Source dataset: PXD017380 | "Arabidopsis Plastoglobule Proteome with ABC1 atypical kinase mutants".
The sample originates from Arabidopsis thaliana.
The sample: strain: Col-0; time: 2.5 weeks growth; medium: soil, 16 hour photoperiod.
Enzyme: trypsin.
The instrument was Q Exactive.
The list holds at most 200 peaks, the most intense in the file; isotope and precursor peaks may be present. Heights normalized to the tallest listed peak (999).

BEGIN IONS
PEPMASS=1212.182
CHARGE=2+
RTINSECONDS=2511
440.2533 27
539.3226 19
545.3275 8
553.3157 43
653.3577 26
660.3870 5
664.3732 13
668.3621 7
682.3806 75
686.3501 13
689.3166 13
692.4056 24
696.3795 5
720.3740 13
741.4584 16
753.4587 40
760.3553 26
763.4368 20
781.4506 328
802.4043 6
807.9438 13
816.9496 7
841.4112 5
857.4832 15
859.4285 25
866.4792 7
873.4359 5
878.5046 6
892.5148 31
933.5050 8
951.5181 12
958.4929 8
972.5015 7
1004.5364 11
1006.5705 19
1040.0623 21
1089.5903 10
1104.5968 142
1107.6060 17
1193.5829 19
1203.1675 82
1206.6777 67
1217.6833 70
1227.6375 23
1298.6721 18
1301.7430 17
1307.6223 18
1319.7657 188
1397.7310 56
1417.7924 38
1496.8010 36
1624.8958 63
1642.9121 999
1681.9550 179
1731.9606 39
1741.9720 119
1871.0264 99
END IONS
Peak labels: 440.2533 [b4], 539.3226 [PQTVL internal], 545.3275 [y5], 653.3577 [PVDIEV internal], 660.3870 [b12^2], 664.3732 [b6-18], 682.3806 [b6], 689.3166 [PDTVFE internal], 692.4056 [y6], 753.4587 [a7], 763.4368 [b7-18], 781.4506 [b7], 807.9438 [b15-18^2], 816.9496 [b15^2], 857.4832 [b16-18^2], 866.4792 [b16^2], 878.5046 [b8], 892.5148 [y8], 1004.5364 [b18^2], 1006.5705 [b9], 1040.0623 [b19^2], 1089.5903 [b20^2], 1104.5968 [y10], 1107.6060 [b10], 1203.1675 [precursor-18^2], 1206.6777 [b11], 1217.6833 [y11], 1301.7430 [b12-18], 1319.7657 [b12], 1417.7924 [y13], 1624.8958 [y15-18], 1642.9121 [y15], 1731.9606 [b16], 1741.9720 [y16], 1871.0264 [y17]
Shortlist:
- KPVDIEVPQTVLPDTVFEAVVK: confident
Mods: none; Protein match: Cytochrome f (petA, P56771); Measured neutral mass: 2422.349 Da; Residues the ladder does not order: K1-D4, P13-D14, V21-K22